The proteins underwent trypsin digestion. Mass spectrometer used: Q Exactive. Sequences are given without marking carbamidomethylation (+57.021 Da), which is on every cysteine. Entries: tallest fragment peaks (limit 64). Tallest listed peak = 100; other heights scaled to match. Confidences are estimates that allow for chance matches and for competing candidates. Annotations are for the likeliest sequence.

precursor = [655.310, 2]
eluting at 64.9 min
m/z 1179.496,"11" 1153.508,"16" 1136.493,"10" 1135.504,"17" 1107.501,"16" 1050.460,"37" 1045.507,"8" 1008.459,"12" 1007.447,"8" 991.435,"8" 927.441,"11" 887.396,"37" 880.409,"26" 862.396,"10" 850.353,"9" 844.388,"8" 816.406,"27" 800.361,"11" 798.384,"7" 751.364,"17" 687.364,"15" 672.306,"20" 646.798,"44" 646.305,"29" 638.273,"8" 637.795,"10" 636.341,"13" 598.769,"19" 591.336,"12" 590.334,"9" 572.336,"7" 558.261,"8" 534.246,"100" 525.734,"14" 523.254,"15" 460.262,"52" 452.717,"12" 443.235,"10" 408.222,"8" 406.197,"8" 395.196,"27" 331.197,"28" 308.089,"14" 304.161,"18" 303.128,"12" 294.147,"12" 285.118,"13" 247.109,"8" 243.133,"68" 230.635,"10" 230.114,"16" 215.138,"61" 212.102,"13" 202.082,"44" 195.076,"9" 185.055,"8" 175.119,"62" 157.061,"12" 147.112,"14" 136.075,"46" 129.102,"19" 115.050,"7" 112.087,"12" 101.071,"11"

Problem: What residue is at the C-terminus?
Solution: Arginine, symbol R.

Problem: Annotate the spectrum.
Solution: 101.071: Imm-Q; 112.087: Imm-R-NH3; 136.075: Imm-Y; 175.119: y1; 215.138: a2; 243.133: b2; 304.161: y2; 406.197: b3; 443.235: y3-NH3; 452.717: y7++; 460.262: y3; 525.734: y8-NH3++; 534.246: y8++; 558.261: y4-NH3; 598.769: y9++; 646.305: parent-H2O++; 646.798: parent-NH3++; 672.306: y5-NH3; 800.361: y6-NH3; 850.353: b7; 887.396: y7-NH3; 1050.460: y8-NH3; 1107.501: a9; 1135.504: b9; 1179.496: y9-NH3

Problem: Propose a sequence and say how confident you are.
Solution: LEYSQNDRER, 99%
Another precursor seems to contribute: SNTQEDIQTM[Oxidation]K (2+), giving 147.112: y1; 202.082: b2; 294.147: y2; 303.128: b3; 395.196: y3; 523.254: y4; 636.341: y5; 751.364: y6; 880.409: y7; 1008.459: y8